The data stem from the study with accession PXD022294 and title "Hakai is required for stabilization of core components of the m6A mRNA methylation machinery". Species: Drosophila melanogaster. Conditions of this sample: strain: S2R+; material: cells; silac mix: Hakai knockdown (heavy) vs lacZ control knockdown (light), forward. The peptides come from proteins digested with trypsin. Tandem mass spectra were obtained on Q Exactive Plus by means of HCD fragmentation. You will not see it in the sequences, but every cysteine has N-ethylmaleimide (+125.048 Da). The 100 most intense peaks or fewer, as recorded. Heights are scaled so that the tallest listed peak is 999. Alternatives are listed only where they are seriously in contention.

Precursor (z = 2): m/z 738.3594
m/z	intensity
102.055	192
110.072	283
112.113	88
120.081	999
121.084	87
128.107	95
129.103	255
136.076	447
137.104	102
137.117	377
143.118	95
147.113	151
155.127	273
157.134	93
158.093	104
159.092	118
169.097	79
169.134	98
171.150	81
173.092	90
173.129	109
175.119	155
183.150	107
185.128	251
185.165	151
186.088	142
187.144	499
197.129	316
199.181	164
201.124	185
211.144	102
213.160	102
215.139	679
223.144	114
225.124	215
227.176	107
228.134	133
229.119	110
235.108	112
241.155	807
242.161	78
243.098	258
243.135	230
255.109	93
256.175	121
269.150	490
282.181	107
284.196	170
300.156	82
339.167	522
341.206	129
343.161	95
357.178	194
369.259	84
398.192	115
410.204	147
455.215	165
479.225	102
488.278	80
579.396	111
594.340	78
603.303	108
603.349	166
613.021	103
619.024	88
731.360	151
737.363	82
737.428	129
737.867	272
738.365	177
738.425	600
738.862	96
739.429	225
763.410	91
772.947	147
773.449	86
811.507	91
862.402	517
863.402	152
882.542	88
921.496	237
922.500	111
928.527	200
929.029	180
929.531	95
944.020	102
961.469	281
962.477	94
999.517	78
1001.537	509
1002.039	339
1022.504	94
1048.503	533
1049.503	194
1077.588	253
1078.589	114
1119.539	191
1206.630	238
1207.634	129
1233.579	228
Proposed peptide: ELNASVMQDFWK(+8) (high, 99%)
Modified residues: a heavy SILAC label on K12
Chemical formula: C60[13C]6H98N14[15N]2O20S
Theoretical neutral mass: 1474.7006 Da
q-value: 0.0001
Order not shown by the fragments: E1-L2
Labelled peaks: 155.127 (y1); 341.206 (y2); 488.278 (y3); 603.303 (y4); 731.360 (y5); 862.402 (y6); 961.469 (y7); 1048.503 (y8); 1119.539 (y9); 1233.579 (y10); 243.135 (b2); 357.178 (b3); 137.117 (y1-H2O); 225.124 (b2-H2O); 339.167 (b3-H2O); 410.204 (b4-H2O); 102.055 (a1); 215.139 (a2); 120.081 (imm F); 159.092 (imm W); 121.084 (imm F 13C); 863.402 (y6 13C); 962.477 (y7 13C); 1049.503 (y8 13C)